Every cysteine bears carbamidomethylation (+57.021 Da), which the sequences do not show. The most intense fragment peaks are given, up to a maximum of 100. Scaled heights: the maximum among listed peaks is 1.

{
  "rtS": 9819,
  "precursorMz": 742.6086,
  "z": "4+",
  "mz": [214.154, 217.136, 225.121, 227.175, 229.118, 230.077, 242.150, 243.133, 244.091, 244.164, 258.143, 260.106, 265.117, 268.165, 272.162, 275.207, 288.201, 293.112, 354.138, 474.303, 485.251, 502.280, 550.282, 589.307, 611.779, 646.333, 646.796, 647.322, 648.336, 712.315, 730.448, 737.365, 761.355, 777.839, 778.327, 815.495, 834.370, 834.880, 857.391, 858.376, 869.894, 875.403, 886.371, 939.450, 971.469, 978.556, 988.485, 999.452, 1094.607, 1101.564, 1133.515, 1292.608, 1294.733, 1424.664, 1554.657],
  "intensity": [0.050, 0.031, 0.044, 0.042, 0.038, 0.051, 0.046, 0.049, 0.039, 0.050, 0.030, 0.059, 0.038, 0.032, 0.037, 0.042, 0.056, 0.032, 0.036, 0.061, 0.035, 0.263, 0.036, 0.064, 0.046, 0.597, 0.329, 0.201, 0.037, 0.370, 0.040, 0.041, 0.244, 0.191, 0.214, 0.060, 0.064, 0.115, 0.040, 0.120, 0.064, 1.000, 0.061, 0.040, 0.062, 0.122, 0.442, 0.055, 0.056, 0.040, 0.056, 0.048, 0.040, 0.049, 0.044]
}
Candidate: TDHSTTIDHNVAMMLAQLINDGSPMVR
Chance of being right: 99%
Molecular formula: C123H203N37O42S3; Mass error: +0.2 ppm; Intensity explained: 71%; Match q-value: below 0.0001; Protein: Regulatory-associated protein of mTOR (Rptor, Q8K4Q0); Residues: 634-660; Taxon: Mus musculus
Explained peaks: 875.403 (y8), 646.333 (y6), 988.485 (y9), 712.315 (b13++), 646.796 (b12++), 502.280 (y4), 761.355 (y7), 777.839 (b14++), 858.376 (y8-NH3), 834.370 (b15++), 589.307 (y5), 869.894 (b16++), 971.469 (y9-NH3), 230.077 (internal-ND), 214.154 (internal-QL-CO), 1424.664 (y26-H2O++), 243.133 (y4-NH3++), 1292.608 (b12), 242.150 (internal-QL), 1554.657 (b14), 227.175 (internal-LI), 1101.564 (y10), 857.391 (y8-H2O), 229.118 (internal-ID), 354.138 (b3), 485.251 (y4-NH3)

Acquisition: This one is from Mus musculus. Recorded for this sample: material: whole brain lysate immunoprecipitate; treatment: anti-Gαo IP, GDP; dose: 100 µM nucleotide; extract: gel plug in-gel tryptic digest. The proteins underwent trypsin digestion. Spectrometer: Q Exactive Plus.